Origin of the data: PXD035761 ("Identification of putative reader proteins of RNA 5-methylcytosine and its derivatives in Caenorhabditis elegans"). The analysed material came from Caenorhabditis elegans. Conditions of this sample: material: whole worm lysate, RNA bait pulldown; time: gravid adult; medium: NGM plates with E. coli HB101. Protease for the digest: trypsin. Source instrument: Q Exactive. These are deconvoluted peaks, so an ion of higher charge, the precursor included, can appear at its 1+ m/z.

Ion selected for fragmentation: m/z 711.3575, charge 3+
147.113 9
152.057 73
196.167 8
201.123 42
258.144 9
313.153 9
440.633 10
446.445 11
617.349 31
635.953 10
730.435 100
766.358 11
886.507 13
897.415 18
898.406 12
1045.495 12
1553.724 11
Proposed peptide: DLGIHTEMFSDGVLDLIEK
Probability: 0.90
PTMs: none
Intensity explained: 60%
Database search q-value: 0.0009
Neutral mass: 2131.051 Da
Ions assigned:
147.113 9 y1
152.057 73 unassigned
196.167 8 unassigned
201.123 42 a2
258.144 9 a3
313.153 9 unassigned
440.633 10 unassigned
446.445 11 unassigned
617.349 31 y5
635.953 10 unassigned
730.435 100 y6
766.358 11 b7
886.507 13 y8
897.415 18 b8
898.406 12 unassigned
1045.495 12 unassigned
1553.724 11 unassigned